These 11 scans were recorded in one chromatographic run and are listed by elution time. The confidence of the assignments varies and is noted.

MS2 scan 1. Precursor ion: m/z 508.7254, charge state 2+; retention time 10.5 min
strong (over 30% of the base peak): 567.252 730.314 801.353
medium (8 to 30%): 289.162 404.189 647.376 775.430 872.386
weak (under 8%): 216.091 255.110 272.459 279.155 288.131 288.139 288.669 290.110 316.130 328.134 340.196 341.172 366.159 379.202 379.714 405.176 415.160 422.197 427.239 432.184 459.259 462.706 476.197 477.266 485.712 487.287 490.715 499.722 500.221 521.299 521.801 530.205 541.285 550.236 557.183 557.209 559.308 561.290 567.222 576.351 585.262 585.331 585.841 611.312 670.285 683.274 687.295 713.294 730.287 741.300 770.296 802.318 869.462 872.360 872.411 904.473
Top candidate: GSAAYYN[Deamidated]NR
Estimated probability: 0.95
Runners-up: GSAAYYNN[Deamidated]R (prob. 0.05)
Mods: deamidation on N7
Theoretical neutral mass: 1015.4359 Da
Mass error: +0.3 ppm
Backbone bonds with an ion: 6 of 8
Protein: Vitellogenin II (SAMN05444388_102518, A0A1M5JG88)
Residues the ladder does not order: G1-S2, N8-R9
Fragment ions (best match):
- y2, 289.162
- y3, 404.189
- b5-H2O, 432.184
- precursor-H2O²⁺, 499.722
- y4, 567.252
- y5-NH3, 713.294
- y5, 730.314
- y6, 801.353
- y7, 872.386

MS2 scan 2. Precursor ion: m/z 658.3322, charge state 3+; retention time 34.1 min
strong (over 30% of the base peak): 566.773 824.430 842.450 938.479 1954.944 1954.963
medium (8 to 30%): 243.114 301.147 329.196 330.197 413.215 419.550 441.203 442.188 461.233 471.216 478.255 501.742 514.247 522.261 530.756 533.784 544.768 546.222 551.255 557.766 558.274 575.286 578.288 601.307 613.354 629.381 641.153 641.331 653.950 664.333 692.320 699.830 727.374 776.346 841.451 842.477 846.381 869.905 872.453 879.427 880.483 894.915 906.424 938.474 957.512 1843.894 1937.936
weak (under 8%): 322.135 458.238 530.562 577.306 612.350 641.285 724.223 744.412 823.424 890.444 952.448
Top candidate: KGDYLDTNKN[Ammonia-loss]PDVNLGAR
Estimated probability: 0.25
Runners-up: KGDYLDTNKNPDVN[Ammonia-loss]LGAR (prob. 0.10)
Fragment ions (best match):
- b3, 301.147
- y9-NH3²⁺, 461.233
- y10²⁺, 533.784
- b10-H2O²⁺, 557.766
- b10²⁺, 566.773
- b5, 577.306
- y6-NH3, 612.350
- y6, 629.381
- y12²⁺, 641.331
- a6, 664.333
- b6, 692.320
- y7-NH3, 727.374
- y7, 744.412
- b7-NH3, 776.346
- y8-NH3, 824.430
- y8, 841.451
- y9, 938.474

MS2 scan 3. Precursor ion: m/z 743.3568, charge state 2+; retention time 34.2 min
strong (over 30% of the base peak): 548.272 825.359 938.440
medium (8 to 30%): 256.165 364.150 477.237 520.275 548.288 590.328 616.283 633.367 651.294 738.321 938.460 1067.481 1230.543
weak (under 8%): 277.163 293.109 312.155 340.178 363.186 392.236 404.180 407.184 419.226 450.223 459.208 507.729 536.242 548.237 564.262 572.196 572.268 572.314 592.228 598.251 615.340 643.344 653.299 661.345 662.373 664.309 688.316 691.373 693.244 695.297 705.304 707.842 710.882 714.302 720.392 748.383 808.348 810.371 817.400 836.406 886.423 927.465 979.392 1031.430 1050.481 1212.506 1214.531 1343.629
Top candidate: AAIYELSSSNSESK
Estimated probability: 0.99
Mods: none
Theoretical neutral mass: 1484.6995 Da
Mass error: -0.3 ppm
Backbone bonds with an ion: 11 of 13
Protein: Tetratricopeptide repeat-containing protein (SAMN05444388_1117, A0A1M5T6F1)
Residues the ladder does not order: E12-K14
Fragment ions:
- b3, 256.165
- y3, 363.186
- y8-H2O²⁺, 404.180
- b4, 419.226
- y4, 450.223
- a5, 520.275
- b5, 548.272
- y5, 564.262
- b6-H2O, 643.344
- y6, 651.294
- b6, 661.345
- y13²⁺, 707.842
- a7, 720.392
- y7, 738.321
- b7, 748.383
- b8-H2O, 817.400
- y8, 825.359
- y9, 938.440
- y10, 1067.481
- y11, 1230.543
- y12, 1343.629

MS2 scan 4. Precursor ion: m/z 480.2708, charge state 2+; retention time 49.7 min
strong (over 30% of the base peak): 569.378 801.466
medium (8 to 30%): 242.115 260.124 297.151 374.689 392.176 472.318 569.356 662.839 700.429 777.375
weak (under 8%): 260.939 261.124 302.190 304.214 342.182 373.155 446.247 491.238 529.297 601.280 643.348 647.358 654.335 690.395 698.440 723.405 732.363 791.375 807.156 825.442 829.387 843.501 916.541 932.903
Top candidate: SATMPLAIR
Estimated probability: 0.99
Mods: none
Theoretical neutral mass: 958.5270 Da
Mass error: +0.1 ppm
Backbone bonds with an ion: 3 of 8
Residues the ladder does not order: S1-A2, P5-R9
Fragment ions:
- b3-H2O, 242.115
- b3, 260.124
- b4-H2O, 373.155
- y5, 569.378
- b7-H2O, 654.335
- y7, 801.466

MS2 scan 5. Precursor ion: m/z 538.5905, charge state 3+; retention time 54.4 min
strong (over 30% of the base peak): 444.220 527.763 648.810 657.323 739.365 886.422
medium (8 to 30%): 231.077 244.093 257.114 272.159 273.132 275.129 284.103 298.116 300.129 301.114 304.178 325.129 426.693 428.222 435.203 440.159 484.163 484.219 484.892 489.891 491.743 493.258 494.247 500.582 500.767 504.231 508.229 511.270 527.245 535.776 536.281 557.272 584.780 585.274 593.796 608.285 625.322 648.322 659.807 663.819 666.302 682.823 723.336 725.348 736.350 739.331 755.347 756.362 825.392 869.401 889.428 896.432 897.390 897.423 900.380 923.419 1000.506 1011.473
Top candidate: NWQDAIFNNHAQR
Estimated probability: 0.99
Mods: none
Theoretical neutral mass: 1612.7495 Da
Mass error: +0.1 ppm
Backbone bonds with an ion: 6 of 12
Protein: TonB-linked outer membrane protein, SusC/RagA family (SAMN05444388_101374, A0A1M5GE35)
Residues the ladder does not order: N1-W2, Q3-D4, A5-I6, H10-R13
Fragment ions:
- a2, 273.132
- b2-NH3, 284.103
- y7-NH3²⁺, 435.203
- y8-NH3²⁺, 491.743
- y4-NH3, 494.247
- y4, 511.270
- y9²⁺, 535.776
- y9²⁺ 13C, 536.281
- y10-NH3²⁺, 584.780
- y5-NH3, 608.285
- y5, 625.322
- y11-H2O²⁺, 648.322
- y11-NH3²⁺, 648.810
- y11²⁺, 657.323
- y6, 739.365
- y7-NH3, 869.401
- y7, 886.422

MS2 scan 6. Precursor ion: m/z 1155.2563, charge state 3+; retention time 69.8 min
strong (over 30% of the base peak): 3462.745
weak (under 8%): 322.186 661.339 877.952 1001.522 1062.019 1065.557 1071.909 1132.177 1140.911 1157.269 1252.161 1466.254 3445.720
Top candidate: TNGIFQTQADIDNYKN[Deamidated]AAGVVIQPNAKPGDFR
Estimated probability: 0.20
Runners-up: TNGIFQTQADIDN[Deamidated]YKNAAGVVIQPNAKPGDFR (prob. 0.20); TNGIFQTQADIDNYKNAAGVVIQPNAKPGDFR at M+1 (prob. 0.05)
Fragment ions (best match):
- y2, 322.186
- b6, 661.339
- y17²⁺, 877.952
- y9, 1001.522
- b20²⁺, 1062.019
- y23²⁺, 1252.161
- y27²⁺, 1466.254

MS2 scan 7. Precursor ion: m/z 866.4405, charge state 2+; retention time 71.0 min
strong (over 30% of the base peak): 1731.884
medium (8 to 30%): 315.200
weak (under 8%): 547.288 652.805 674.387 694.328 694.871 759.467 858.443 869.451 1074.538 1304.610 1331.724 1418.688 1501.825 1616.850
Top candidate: DDLGN[Deamidated]DIKDLGFIPAK
Estimated probability: 0.80
Fragment ions:
- y3, 315.200
- b12²⁺, 652.805
- y13²⁺, 694.871
- b12, 1304.610
- y12, 1331.724
- y14, 1501.825
- y15, 1616.850
- precursor, 1731.884

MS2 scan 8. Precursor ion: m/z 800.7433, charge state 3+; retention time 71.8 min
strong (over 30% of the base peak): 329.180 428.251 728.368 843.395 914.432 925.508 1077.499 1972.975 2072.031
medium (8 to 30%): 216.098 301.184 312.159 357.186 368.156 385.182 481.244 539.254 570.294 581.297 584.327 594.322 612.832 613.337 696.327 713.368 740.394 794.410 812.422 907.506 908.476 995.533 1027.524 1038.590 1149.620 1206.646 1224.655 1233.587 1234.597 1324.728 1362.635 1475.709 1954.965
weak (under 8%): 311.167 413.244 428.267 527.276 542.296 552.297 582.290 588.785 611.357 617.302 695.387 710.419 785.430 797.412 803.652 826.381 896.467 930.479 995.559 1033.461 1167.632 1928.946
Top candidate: NTLVNGGGVILEGVYADGTPNT[Dehydrated]TR
Estimated probability: 0.45
Runners-up: NTLVNGGGVILEGVYADGTPNTT[Dehydrated]R (prob. 0.45)
Protein: SusC-like TonB-dependent receptor (Fjoh_0403, A5FMY7)
Fragment ions (best match):
- b2, 216.098
- a3, 301.184
- b3-H2O, 311.167
- b3-NH3, 312.159
- b3, 329.180
- b4, 428.251
- y10²⁺, 539.254
- b5, 542.296
- y5-H2O, 552.297
- y5, 570.294
- b6-H2O, 581.297
- b6-NH3, 582.290
- y11²⁺, 588.785
- y12²⁺, 617.302
- b8-NH3, 696.327
- b8, 713.368
- y7, 728.368
- b9-H2O, 794.410
- b9, 812.422
- y8-NH3, 826.381
- y8, 843.395
- b10-H2O, 907.506
- b10-NH3, 908.476
- y9, 914.432
- b10, 925.508
- y21-H2O²⁺, 1027.524
- b11, 1038.590
- y10, 1077.499
- b12-H2O, 1149.620
- b12, 1167.632
- b13-H2O, 1206.646
- b13, 1224.655
- y12, 1233.587
- y13, 1362.635
- y14, 1475.709
- y20-H2O, 1954.965
- y20, 1972.975
- y21, 2072.031

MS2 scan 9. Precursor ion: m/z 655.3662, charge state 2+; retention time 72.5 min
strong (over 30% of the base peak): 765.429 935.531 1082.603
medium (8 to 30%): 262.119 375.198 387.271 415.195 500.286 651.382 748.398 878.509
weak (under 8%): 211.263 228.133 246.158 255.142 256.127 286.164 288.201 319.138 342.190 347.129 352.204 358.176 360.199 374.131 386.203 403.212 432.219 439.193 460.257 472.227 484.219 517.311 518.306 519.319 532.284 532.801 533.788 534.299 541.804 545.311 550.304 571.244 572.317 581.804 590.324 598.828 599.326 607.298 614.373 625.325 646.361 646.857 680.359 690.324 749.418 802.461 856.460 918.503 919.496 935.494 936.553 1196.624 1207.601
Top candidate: LNFGINTYVIR
Estimated probability: 0.99
Mods: none
Theoretical neutral mass: 1308.7190 Da
Mass error: -0.9 ppm
Backbone bonds with an ion: 8 of 10
Protein: Starch-binding associating with outer membrane (SAMN05444388_101373, A0A1M5GES7)
Residues the ladder does not order: T7-Y8, I10-R11
Fragment ions:
- b2, 228.133
- int NF, 262.119
- y2, 288.201
- int NFG, 319.138
- b3-NH3, 358.176
- b3, 375.198
- int GINT, 386.203
- y3, 387.271
- b4-NH3, 415.195
- b4, 432.219
- a5, 517.311
- y9-H2O²⁺, 532.801
- y9²⁺, 541.804
- b5, 545.311
- y10²⁺, 598.828
- precursor-H2O²⁺, 646.361
- precursor-NH3²⁺, 646.857
- y5, 651.382
- y6-NH3, 748.398
- y6, 765.429
- y7, 878.509
- y8-NH3, 918.503
- y8, 935.531
- y9, 1082.603
- y10, 1196.624

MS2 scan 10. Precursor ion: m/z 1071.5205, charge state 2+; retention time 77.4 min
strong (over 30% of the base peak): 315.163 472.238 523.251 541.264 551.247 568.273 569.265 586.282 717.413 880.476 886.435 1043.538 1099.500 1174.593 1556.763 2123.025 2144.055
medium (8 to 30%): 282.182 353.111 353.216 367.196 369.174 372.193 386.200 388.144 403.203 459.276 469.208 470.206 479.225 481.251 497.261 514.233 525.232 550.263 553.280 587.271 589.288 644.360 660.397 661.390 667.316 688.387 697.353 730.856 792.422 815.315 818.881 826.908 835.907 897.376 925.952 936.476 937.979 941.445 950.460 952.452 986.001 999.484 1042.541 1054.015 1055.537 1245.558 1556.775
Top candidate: GN[Deamidated]VVTNPGDLMYYGIDATIK
Estimated probability: 0.85
Mods: deamidation on N2
Theoretical neutral mass: 2141.0351 Da
Mass error: -4.0 ppm
Backbone bonds with an ion: 7 of 19
Protein: Thrombospondin type 3 repeat-containing protein (SAMN05444388_109118, A0A1M5S404)
Residues the ladder does not order: G1-V4, P7-M11, I15-K20
Fragment ions:
- int VTN, 315.163
- b5, 472.238
- int PGDLM, 514.233
- b6-H2O, 568.273
- b6, 586.282
- y6, 660.397
- y7, 717.413
- y15-H2O²⁺, 826.908
- y15²⁺, 835.907
- y8, 880.476
- y16²⁺, 886.435
- b10-H2O, 950.460
- y9, 1043.538
- b11, 1099.500
- y14, 1556.763

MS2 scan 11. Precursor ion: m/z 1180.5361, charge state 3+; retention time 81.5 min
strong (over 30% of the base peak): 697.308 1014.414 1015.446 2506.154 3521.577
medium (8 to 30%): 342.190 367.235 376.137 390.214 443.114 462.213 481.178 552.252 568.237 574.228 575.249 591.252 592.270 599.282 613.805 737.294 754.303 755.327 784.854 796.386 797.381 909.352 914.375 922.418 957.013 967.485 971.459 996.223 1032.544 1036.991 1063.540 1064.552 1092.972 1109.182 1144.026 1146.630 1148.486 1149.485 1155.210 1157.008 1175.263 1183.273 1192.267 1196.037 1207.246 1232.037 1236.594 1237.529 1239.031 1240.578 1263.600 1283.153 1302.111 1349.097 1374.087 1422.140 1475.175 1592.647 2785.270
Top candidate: QWFEYPYPAATN[Deamidated]VAGNEGGMEYPGIVFC[Carbamidomethyl]GWK
Estimated probability: 0.35
Runners-up: QWFEYPYPAATNVAGNEGGMEYPGIVFC[Carbamidomethyl]GWK at M+1 (prob. 0.10)
Fragment ions (best match):
- y3, 390.214
- b3, 462.213
- b4-NH3, 574.228
- b4, 591.252
- y10²⁺, 613.805
- y5, 697.308
- b5-NH3, 737.294
- y6, 796.386
- y16²⁺, 922.418
- y9, 1063.540
- y9 13C, 1064.552
- y21²⁺, 1144.026
- y27²⁺, 1475.175

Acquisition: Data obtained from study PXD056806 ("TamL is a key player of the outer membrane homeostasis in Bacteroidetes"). Species sampled: Flavobacterium johnsoniae. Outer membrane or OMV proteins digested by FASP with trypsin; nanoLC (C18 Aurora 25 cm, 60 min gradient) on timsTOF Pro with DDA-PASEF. Conditions of this sample: medium: CYE medium. Digestion enzyme: trypsin. Instrument used: timsTOF Pro.